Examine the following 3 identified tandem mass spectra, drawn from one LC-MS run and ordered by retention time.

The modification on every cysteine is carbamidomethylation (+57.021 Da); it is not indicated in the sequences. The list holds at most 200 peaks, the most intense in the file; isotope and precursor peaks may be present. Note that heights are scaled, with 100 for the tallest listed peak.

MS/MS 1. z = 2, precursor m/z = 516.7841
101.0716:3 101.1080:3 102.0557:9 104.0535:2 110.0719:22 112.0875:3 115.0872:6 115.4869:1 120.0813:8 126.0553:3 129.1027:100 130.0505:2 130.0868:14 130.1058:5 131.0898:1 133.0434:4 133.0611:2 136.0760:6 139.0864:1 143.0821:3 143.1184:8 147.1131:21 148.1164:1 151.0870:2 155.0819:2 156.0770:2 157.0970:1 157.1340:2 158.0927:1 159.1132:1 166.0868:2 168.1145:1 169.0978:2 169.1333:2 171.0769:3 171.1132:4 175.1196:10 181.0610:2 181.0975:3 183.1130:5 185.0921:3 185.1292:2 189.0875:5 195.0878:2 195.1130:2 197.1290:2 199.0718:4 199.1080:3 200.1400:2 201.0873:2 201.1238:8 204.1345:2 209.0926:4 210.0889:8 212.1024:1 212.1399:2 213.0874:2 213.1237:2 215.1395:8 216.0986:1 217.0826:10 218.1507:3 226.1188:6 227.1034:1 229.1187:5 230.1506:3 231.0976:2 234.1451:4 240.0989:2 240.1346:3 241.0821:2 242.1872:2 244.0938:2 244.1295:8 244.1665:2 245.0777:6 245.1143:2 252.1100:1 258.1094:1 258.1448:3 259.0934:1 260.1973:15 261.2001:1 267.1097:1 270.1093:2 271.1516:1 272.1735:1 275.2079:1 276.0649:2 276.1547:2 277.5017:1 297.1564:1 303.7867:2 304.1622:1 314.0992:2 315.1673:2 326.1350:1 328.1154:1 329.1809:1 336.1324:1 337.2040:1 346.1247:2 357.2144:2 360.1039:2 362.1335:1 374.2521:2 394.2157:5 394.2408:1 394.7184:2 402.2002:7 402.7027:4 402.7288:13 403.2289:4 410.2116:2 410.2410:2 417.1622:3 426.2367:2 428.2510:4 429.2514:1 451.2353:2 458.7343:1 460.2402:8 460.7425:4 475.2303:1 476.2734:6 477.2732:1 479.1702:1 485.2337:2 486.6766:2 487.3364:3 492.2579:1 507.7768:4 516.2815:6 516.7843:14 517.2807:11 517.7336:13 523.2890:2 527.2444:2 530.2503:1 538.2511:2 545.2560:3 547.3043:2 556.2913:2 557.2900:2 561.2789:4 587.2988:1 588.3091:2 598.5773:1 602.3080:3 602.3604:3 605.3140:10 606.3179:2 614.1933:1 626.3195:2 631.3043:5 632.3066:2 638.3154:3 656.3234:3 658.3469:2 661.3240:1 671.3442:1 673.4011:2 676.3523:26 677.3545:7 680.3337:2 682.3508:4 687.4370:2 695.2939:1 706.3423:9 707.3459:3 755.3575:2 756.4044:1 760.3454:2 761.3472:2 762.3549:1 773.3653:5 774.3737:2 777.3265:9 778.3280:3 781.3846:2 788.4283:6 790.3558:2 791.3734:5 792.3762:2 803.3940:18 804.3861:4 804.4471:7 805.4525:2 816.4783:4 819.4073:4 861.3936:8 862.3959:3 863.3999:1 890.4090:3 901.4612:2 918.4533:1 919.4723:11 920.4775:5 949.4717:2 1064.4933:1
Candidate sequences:
* LDKAESELK (prob. 99%)
Modified residues: none
Calculated monoisotopic mass: 1031.5499 Da
Matched intensity: 43%
Source protein: Hsp90 chaperone protein kinase-targeting subunit (LOC116294142, A0A6P8HY62)
Specificity: one end was not made by the enzyme
Peak assignments: imm K at 101.1080, imm E at 102.0557, y(1)-H2O at 129.1027, y(1)-NH3 at 130.0868, y(1)-H2O iso1 at 130.1058, y(1)-NH3 iso1 at 131.0898, y(1) at 147.1131, y(1) iso1 at 148.1164, a(2) at 201.1238, b(2) at 229.1187, y(2)-H2O at 242.1872, y(2) at 260.1973, y(2) iso1 at 261.2001, internal-DKA at 315.1673, internal-ESE-H2O at 328.1154, internal-KAE at 329.1809, internal-ESE at 346.1247, b(3) at 357.2144, y(7)-NH3^2 at 394.2157, y(7)-NH3^2 iso1 at 394.7184, y(7)^2 at 402.7288, y(7)^2 iso1 at 403.2289, b(4)-H2O at 410.2410, internal-AESE at 417.1622, b(4) at 428.2510, b(4) iso1 at 429.2514, y(8)-H2O^2 at 451.2353, y(8)^2 at 460.2402, y(8)^2 iso1 at 460.7425, y(4) at 476.2734, y(4) iso1 at 477.2732, p-H2O^2 at 507.7768, p^2 at 516.7843, b(5) at 557.2900, y(5)-H2O at 587.2988, y(5) at 605.3140, y(5) iso1 at 606.3179, b(6)-H2O at 626.3195, y(6)-H2O at 658.3469, y(6) at 676.3523, y(6) iso1 at 677.3545, b(7)-H2O at 755.3575, b(7) at 773.3653, b(7) iso1 at 774.3737, y(7) at 804.4471, y(7) iso1 at 805.4525, y(8)-H2O at 901.4612, y(8) at 919.4723, y(8) iso1 at 920.4775

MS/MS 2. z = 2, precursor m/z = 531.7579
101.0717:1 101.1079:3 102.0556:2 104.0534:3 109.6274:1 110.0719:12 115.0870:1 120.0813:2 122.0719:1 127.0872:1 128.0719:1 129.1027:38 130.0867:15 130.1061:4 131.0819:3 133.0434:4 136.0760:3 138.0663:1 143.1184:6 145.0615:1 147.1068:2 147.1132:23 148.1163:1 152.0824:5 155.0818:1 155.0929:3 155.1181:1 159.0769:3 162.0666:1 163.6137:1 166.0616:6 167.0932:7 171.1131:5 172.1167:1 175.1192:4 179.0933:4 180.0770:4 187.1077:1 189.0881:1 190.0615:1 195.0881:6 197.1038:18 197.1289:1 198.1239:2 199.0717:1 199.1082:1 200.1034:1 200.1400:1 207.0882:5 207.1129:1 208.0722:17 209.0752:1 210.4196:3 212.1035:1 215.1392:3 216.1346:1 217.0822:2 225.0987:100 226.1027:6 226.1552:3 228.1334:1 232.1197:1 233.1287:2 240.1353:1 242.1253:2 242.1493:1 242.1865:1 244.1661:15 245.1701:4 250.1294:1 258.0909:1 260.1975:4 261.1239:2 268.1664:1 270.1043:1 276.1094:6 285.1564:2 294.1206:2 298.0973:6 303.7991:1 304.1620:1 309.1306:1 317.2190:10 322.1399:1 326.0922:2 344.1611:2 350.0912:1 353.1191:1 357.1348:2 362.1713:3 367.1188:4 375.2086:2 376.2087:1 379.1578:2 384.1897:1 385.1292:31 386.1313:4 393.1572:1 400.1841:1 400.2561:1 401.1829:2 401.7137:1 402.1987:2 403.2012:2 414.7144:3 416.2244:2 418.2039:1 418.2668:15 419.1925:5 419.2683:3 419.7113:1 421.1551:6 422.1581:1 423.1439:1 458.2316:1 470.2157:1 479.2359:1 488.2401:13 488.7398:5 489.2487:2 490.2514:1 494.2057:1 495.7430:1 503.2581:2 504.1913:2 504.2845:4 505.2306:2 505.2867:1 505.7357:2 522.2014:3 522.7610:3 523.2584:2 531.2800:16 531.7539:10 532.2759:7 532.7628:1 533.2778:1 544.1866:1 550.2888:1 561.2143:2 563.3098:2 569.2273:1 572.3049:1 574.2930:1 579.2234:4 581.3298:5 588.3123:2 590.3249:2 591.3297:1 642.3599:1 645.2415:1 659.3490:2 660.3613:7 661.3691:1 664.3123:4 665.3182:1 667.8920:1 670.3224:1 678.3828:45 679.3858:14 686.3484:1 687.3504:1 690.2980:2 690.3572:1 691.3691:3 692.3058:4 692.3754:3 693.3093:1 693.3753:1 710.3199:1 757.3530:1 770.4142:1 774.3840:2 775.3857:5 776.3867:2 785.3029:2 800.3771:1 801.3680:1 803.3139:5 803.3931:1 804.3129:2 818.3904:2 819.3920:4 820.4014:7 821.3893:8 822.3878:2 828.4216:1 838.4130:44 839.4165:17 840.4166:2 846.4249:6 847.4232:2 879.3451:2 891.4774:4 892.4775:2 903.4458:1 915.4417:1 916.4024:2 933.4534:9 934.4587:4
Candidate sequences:
* SHCPYTGLK (prob. 99%)
Modified residues: only the fixed ones
Calculated monoisotopic mass: 1061.4964 Da
Matched intensity: 64%
Specificity: one end was not made by the enzyme
Peak assignments: imm K at 101.1079, imm H at 110.0719, y(1)-H2O at 129.1027, y(1)-NH3 at 130.0867, y(1)-H2O iso1 at 130.1061, internal-TG-CO at 131.0819, imm C(cam) at 133.0434, imm Y at 136.0760, internal-GL-CO at 143.1184, y(1) at 147.1132, y(1) iso1 at 148.1163, internal-TG at 159.0769, internal-GL at 171.1131, internal-GL iso1 at 172.1167, a(2) at 197.1038, b(2)-H2O at 207.0882, b(2) at 225.0987, b(2) iso1 at 226.1027, internal-PY-CO at 233.1287, y(2)-H2O at 242.1865, internal-CP at 258.0909, y(2) at 260.1975, internal-PY at 261.1239, internal-HC-CO at 270.1043, internal-HC at 298.0973, y(3) at 317.2190, internal-YTG at 322.1399, internal-PYT-H2O at 344.1611, a(3) at 357.1348, internal-PYT at 362.1713, b(3)-H2O at 367.1188, b(3) at 385.1292, b(3) iso1 at 386.1313, b(7)-H2O^2 at 393.1572, y(4)-H2O at 400.2561, y(4) at 418.2668, internal-PYTG at 419.1925, y(4) iso1 at 419.2683, y(7)^2 at 419.7113, internal-CPY at 421.1551, internal-CPY iso1 at 422.1581, y(8)-H2O^2 at 479.2359, y(8)^2 at 488.2401, y(8)^2 iso1 at 488.7398, internal-CPYT at 522.2014, p^2 at 531.7539, internal-PYTGL at 532.2759, internal-PYTGL iso1 at 533.2778, y(5) at 581.3298, b(5) at 645.2415, y(6) at 678.3828, y(6) iso1 at 679.3858, b(7)-H2O at 785.3029, b(7) at 803.3139, b(7) iso1 at 804.3129, y(7)-H2O at 820.4014, y(7)-NH3 at 821.3893, y(7)-NH3 iso1 at 822.3878, y(7) at 838.4130, y(7) iso1 at 839.4165, y(7) iso2 at 840.4166, b(8) at 916.4024

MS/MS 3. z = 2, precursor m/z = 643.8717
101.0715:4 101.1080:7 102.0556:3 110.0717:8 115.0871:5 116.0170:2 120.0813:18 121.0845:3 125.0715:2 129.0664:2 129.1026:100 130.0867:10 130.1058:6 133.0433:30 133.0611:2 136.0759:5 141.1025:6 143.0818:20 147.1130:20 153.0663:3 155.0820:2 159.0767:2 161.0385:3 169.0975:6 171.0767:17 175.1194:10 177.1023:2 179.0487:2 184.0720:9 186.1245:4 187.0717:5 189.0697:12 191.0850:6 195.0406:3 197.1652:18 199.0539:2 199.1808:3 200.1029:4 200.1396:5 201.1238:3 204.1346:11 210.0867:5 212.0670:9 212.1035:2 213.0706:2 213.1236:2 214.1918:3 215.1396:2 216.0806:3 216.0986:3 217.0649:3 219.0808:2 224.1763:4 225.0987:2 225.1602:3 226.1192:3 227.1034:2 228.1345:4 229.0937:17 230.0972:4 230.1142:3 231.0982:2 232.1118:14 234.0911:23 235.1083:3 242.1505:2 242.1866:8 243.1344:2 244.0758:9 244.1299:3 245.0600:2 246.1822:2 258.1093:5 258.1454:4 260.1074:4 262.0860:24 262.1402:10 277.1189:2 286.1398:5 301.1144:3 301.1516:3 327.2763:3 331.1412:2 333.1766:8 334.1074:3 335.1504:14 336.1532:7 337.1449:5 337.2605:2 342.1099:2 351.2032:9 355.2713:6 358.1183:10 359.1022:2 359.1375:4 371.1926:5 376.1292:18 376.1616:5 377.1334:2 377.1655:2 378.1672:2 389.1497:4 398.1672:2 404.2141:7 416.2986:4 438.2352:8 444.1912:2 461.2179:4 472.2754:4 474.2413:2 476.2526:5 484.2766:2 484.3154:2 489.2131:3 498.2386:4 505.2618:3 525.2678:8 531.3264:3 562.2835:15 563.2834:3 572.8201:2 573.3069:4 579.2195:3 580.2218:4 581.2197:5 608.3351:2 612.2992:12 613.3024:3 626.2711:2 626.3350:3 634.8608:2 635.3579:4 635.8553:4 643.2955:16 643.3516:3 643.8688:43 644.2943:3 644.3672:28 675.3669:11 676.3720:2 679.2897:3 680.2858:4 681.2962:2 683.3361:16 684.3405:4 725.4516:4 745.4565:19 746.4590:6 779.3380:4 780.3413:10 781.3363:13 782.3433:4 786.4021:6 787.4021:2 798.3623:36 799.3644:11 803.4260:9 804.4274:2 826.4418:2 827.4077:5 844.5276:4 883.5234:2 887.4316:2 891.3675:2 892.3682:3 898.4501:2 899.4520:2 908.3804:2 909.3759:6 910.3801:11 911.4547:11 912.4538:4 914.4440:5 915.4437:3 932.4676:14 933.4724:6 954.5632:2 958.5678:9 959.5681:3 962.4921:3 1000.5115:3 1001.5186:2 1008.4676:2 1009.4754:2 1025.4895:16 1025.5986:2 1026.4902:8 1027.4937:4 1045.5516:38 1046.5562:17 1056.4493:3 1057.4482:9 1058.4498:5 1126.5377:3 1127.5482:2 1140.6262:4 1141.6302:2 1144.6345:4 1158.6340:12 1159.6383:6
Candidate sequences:
* KILEQLGTAADK (prob. 99%)
Modified residues: none
Calculated monoisotopic mass: 1285.7242 Da
Matched intensity: 35%
Source protein: Sorbitol dehydrogenase (LOC116290256, A0A6P8HKA1)
Specificity: one end was not made by the enzyme
Peak assignments: imm Q at 101.0715, a(1) at 101.1080, imm E at 102.0556, y(1)-H2O at 129.1026, y(1)-NH3 at 130.0867, y(1)-H2O iso1 at 130.1058, y(1) at 147.1130, internal-GTA-H2O at 212.1035, a(2) at 214.1918, b(2)-H2O at 224.1763, b(2)-NH3 at 225.1602, internal-GTA at 230.1142, b(2) at 242.1866, y(2)-H2O at 244.1299, internal-AAD at 258.1093, y(2) at 262.1402, internal-GTAA at 301.1516, a(3) at 327.2763, y(3) at 333.1766, b(3)-H2O at 337.2605, b(3) at 355.2713, internal-LEQ at 371.1926, y(4) at 404.2141, internal-ILEQ at 484.2766, b(4) at 484.3154, y(5) at 505.2618, y(6) at 562.2835, y(6) iso1 at 563.2834, p-H2O^2 at 634.8608, p-NH3^2 at 635.3579, p-NH3^2 iso1 at 635.8553, p^2 at 643.8688, p^2 iso1 at 644.3672, y(7) at 675.3669, y(7) iso1 at 676.3720, b(6) at 725.4516, y(8)-NH3 at 786.4021, y(8)-NH3 iso1 at 787.4021, y(8) at 803.4260, y(8) iso1 at 804.4274, b(8) at 883.5234, y(9) at 932.4676, y(9) iso1 at 933.4724, b(9) at 954.5632, b(10) at 1025.5986, y(10) at 1045.5516, y(10) iso1 at 1046.5562, b(11) at 1140.6262, b(11) iso1 at 1141.6302, y(11) at 1158.6340, y(11) iso1 at 1159.6383

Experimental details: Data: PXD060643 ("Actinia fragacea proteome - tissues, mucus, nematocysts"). Organism of origin: Actinia fragacea. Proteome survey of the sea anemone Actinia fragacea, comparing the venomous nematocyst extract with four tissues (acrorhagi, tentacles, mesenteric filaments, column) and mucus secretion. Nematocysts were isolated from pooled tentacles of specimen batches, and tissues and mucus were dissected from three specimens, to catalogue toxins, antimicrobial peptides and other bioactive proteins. Recorded for this sample: extract: SDT buffer protein extract, trypsin digest. Enzyme used for proteolysis: trypsin. Acquisition: HCD on Q Exactive HF.